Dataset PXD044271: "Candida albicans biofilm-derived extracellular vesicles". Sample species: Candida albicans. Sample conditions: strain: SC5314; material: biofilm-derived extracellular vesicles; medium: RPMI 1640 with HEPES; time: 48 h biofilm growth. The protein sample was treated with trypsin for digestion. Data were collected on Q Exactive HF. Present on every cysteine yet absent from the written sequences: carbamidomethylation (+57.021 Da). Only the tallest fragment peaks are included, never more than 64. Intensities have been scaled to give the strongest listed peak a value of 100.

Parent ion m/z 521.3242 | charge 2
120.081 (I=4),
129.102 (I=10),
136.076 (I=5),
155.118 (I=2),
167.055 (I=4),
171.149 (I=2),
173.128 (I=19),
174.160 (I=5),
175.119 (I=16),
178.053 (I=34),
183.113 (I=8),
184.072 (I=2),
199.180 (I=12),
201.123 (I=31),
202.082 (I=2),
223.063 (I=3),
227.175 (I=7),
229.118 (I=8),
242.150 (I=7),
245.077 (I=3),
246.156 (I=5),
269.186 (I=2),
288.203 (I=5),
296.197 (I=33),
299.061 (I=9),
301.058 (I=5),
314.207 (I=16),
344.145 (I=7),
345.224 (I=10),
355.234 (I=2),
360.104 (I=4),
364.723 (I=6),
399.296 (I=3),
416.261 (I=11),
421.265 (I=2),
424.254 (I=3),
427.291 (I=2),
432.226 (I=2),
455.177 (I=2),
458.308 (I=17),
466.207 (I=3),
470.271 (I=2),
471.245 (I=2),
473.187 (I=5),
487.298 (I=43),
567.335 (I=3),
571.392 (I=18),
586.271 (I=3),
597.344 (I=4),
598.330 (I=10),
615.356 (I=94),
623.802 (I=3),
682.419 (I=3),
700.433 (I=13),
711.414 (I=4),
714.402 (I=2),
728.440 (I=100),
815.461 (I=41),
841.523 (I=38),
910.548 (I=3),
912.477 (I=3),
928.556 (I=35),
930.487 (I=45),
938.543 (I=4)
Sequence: LSILQAQLR, probability 0.99
Formula: C46H84N14O13; Calculated mass: 1040.6342 Da; Precursor error: -0.4 ppm; Share of listed intensity explained: 63%; Bond coverage: 8 of 8; Species: Candida albicans
Annotation:
- a2+, 173.128
- y1+, 175.119
- b2-H2O+, 183.113
- internal IL-CO, 199.180
- b2+, 201.123
- internal IL, 227.175
- internal LQ, 242.150
- y2+, 288.203
- b3-H2O+, 296.197
- b3+, 314.207
- internal ILQ, 355.234
- y6++, 364.723
- a4+, 399.296
- y3+, 416.261
- y7++, 421.265
- b4+, 427.291
- y4-NH3+, 470.271
- y4+, 487.298
- y5-NH3+, 598.330
- y5+, 615.356
- y6-NH3+, 711.414
- y6+, 728.440
- y7+, 841.523
- y8-H2O+, 910.548
- y8+, 928.556
Likely also present: IDDELLVAR/2 at m/z 522.29, with b2+ 229.118, y2+ 246.156, b3+ 344.145, y3+ 345.224, y4+ 458.308, b4+ 473.187, y5+ 571.392, b5+ 586.271, y6+ 700.433, y7+ 815.461, y8+ 930.487